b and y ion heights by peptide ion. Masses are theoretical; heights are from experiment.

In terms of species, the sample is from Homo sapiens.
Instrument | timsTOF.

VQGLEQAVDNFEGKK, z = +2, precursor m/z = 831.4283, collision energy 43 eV
228.134, 31 "b2"
285.156, 85 "b3"
332.229, 54 "y3"
461.272, 64 "y4"
527.282, 100 "b5"
722.383, 41 "y6"
726.378, 28 "b7"
837.410, 49 "y7"
936.479, 47 "y8"
1007.516, 40 "y9"
1135.574, 81 "y10"
1201.585, 76 "b11"
1264.617, 58 "y11"
1377.701, 40 "y12"
1434.722, 11 "y13"

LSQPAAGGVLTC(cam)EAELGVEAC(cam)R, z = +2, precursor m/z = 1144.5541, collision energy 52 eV
426.235, 84 "b4"
535.229, 70 "y4"
568.309, 66 "b6"
691.319, 60 "y6"
781.420, 52 "b9"
933.446, 41 "y8"
1004.483, 83 "y9"
1355.662, 100 "b14"

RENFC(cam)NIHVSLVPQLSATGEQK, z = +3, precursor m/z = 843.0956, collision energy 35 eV
467.714, 78 "b7²⁺"
529.777, 47 "y10²⁺"
536.243, 97 "b8²⁺"
562.283, 6 "y5"
579.312, 47 "y11²⁺"
585.777, 30 "b9²⁺"
629.293, 51 "b10²⁺"
685.835, 54 "b11²⁺"
707.293, 18 "b5"
720.352, 34 "y7"
735.370, 100 "b12²⁺"
821.336, 21 "b6"
833.436, 38 "y8"
847.925, 15 "b14²⁺"
904.467, 44 "b15²⁺"
934.420, 58 "b7"
961.495, 44 "y9"
1058.548, 48 "y10"
1071.479, 12 "b8"
1127.058, 26 "b20²⁺"
1157.616, 22 "y11"
1357.732, 29 "y13"

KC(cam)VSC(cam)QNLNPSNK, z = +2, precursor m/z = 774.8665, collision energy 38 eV
348.188, 79 "y3"
445.241, 100 "y4"
786.410, 83 "y7"
1104.492, 58 "b9"
1161.532, 83 "y10"
1420.631, 30 "y12"

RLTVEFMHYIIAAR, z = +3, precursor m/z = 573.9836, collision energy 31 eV
422.245, 35 "y7²⁺"
430.277, 19 "y4"
487.766, 33 "y8²⁺"
507.763, 36 "b8²⁺"
543.361, 71 "y5"
589.295, 25 "b9²⁺"
599.351, 25 "b5"
625.821, 25 "y10²⁺"
702.379, 21 "b11²⁺"
706.425, 100 "y6"
725.879, 48 "y12²⁺"
737.897, 24 "b12²⁺"
746.420, 45 "b6"
843.484, 12 "y7"
877.460, 51 "b7"
974.524, 14 "y8"
1014.519, 8 "b8"
1121.592, 8 "y9"

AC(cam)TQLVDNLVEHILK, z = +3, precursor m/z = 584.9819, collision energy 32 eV
232.075, 100 "b2"
373.281, 33 "y3"
483.293, 33 "y8²⁺"
510.340, 53 "y4"
540.806, 54 "y9²⁺"
590.340, 46 "y10²⁺"
639.382, 50 "y5"
646.882, 40 "y11²⁺"
673.334, 18 "b6"
738.451, 58 "y6"
761.435, 57 "y13²⁺"
851.535, 15 "y7"
1080.605, 28 "y9"
1179.673, 70 "y10"
1292.757, 41 "y11"

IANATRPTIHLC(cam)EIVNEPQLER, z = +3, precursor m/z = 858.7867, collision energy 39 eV
538.304, 92 "b10²⁺"
642.357, 47 "y5"
739.383, 86 "b13²⁺"
771.400, 48 "y6"
818.909, 66 "y13²⁺"
1097.595, 100 "y9"
1200.621, 70 "b21²⁺"
1386.668, 38 "y11"

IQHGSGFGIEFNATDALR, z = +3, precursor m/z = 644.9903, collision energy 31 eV
242.150, 12 "b2"
288.161, 34 "y5²⁺"
288.203, 31 "y2"
359.240, 31 "y3"
379.209, 47 "b3"
380.701, 18 "y7²⁺"
392.690, 35 "b8²⁺"
436.230, 20 "b4"
449.233, 35 "b9²⁺"
454.235, 16 "y8²⁺"
474.267, 21 "y4"
513.754, 54 "b10²⁺"
518.757, 28 "y9²⁺"
523.262, 31 "b5"
575.299, 48 "y10²⁺"
575.315, 100 "y5"
580.284, 20 "b6"
644.309, 23 "b12²⁺"
646.352, 89 "y6"
679.828, 37 "b13²⁺"
705.854, 17 "y13²⁺"
727.352, 22 "b7"
760.395, 86 "y7"
784.374, 77 "b8"
846.410, 28 "y16²⁺"
897.458, 37 "b9"
907.463, 40 "y8"
1026.500, 8 "b10"
1036.506, 21 "y9"
1173.569, 16 "b11"

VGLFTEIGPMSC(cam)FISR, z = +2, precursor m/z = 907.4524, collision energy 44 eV
262.151, 42 "y2"
270.181, 48 "b3"
518.297, 64 "b5"
522.303, 50 "y4"
647.340, 100 "b6"
760.424, 34 "b7"
769.366, 59 "y6"
817.445, 55 "b8"
900.407, 40 "y7"
997.459, 59 "y8"
1054.481, 65 "y9"
1167.565, 47 "y10"
1296.608, 11 "y11"
1397.655, 25 "y12"

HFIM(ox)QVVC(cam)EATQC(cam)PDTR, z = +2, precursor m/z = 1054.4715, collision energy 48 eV
276.167, 100 "y2"
545.254, 86 "b4"
648.277, 11 "y5"
673.313, 66 "b5"
772.381, 74 "b6"
776.336, 67 "y6"
871.449, 72 "b7"
877.383, 26 "y7"
948.420, 48 "y8"
1031.480, 92 "b8"
1077.463, 67 "y9"
1160.523, 22 "b9"
1237.494, 98 "y10"
1563.689, 42 "y13"

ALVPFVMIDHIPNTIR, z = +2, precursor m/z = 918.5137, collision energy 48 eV
600.346, 63 "y5"
627.386, 86 "b6"
713.430, 93 "y6"
758.427, 100 "b7"
850.489, 11 "y7"
871.511, 74 "b8"
965.516, 40 "y8"
1078.600, 34 "y9"
1236.681, 49 "b11"
1552.830, 28 "y13"

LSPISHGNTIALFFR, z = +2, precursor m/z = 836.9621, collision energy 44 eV
298.176, 48 "b3"
582.340, 100 "y4"
653.377, 82 "y5"
766.461, 86 "y6"
1038.573, 51 "y9"
1175.632, 75 "y10"
1204.668, 85 "b12"
1262.664, 88 "y11"

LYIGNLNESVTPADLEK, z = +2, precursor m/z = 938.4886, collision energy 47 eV
276.155, 5 "y2"
277.155, 24 "b2"
389.239, 11 "y3"
390.239, 11 "b3"
447.260, 8 "b4"
504.266, 29 "y4"
561.303, 13 "b5"
575.304, 11 "y5"
672.356, 100 "y6"
674.387, 22 "b6"
773.404, 56 "y7"
788.430, 7 "b7"
872.472, 7 "y8"
917.473, 1 "b8"
959.504, 37 "y9"
1004.505, 5 "b9"
1088.547, 27 "y10"
1103.573, 6 "b10"
1202.590, 15 "y11"
1204.621, 5 "b11"
1315.674, 9 "y12"
1372.711, 3 "b13"
1429.717, 6 "y13"
1486.738, 7 "y14"
1487.738, 6 "b14"
1599.822, 4 "y15"
1600.822, 1 "b15"